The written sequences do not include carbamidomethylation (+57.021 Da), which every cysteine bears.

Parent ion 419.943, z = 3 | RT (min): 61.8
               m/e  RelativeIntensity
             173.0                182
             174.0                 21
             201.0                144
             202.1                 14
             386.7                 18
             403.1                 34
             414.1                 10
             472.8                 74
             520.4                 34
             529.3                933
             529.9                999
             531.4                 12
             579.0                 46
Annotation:
- 472.8: y9^2
- 529.3: y10^2
- 579.0: y11^2
- 201.0: b2
- 520.4: y10-H2O^2
- 173.0: a2
Top candidate: TVLTALGTILKK, probability 0.90
Modifications: none
Molecular formula: C58H108N14O16
Calculated monoisotopic mass: 1256.8068 Da
Bond coverage: 3 of 11
Peptide ends: one end was not made by the enzyme
Residues whose order the peaks leave open: T4-K12

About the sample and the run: Digestion enzyme: trypsin. Method used for fragmentation: CID. Fragments were measured at unit resolution, so match them within 0.5 m/z.